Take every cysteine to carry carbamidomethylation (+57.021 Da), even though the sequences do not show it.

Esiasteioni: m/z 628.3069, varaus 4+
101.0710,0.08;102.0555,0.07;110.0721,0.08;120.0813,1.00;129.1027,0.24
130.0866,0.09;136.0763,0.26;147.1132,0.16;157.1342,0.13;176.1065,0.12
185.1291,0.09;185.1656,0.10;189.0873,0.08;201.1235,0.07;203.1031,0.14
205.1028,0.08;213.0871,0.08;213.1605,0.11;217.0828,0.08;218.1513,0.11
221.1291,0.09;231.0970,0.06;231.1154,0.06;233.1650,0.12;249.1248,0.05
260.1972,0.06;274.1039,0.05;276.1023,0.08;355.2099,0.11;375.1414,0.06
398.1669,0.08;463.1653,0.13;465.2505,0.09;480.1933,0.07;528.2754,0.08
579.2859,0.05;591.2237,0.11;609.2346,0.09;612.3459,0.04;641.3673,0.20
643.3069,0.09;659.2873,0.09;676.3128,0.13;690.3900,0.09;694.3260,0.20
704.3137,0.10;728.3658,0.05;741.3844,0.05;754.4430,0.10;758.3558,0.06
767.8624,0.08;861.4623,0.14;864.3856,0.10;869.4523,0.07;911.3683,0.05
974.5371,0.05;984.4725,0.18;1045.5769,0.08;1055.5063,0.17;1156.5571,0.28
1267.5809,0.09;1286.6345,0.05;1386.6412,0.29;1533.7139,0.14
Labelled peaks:
m/z 101.0710: immonium Q
m/z 102.0555: a1
m/z 110.0721: immonium H
m/z 120.0813: immonium F
m/z 129.1027: y1-H2O
m/z 130.0866: y1-NH3
m/z 147.1132: y1
m/z 157.1342: internal-IA-CO
m/z 185.1291: internal-IA
m/z 201.1235: y2-NH3
m/z 203.1031: internal-TE-CO
m/z 213.0871: internal-TE-H2O
m/z 218.1513: y2
m/z 221.1291: internal-FT-CO
m/z 231.0970: internal-TE
m/z 249.1248: internal-FT
m/z 276.1023: internal-M(ox)Q
m/z 355.2099: y3
m/z 463.1653: b4-H2O
m/z 480.1933: internal-GFM(ox)Q
m/z 591.2237: b5-H2O
m/z 609.2346: b5
m/z 612.3459: y5
m/z 643.3069: y11²⁺
m/z 704.3137: b6-H2O
m/z 741.3844: y6
m/z 758.3558: y13-H2O²⁺
m/z 864.3856: b8
m/z 869.4523: y7
m/z 984.4725: y8
m/z 1055.5063: y9
m/z 1156.5571: y10
m/z 1267.5809: y11-H2O
m/z 1386.6412: y12
m/z 1533.7139: y13
Likeliest peptide: EGFM(ox)QIAAIFTETADQEKEHAK [0.99]
Modified residues: oxidation on M4
Calculated monoisotopic mass: 2509.1795 Da
Explained intensity: 63%
Bond coverage: 14 of 21
Stretches of unproven order: E1-Q5, I6-A8, K18-E19

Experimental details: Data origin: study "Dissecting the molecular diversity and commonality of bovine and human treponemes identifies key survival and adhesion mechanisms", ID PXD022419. Sample details: material: cell pellet. Proteins were digested with trypsin. Tandem mass spectra were obtained on Q Exactive.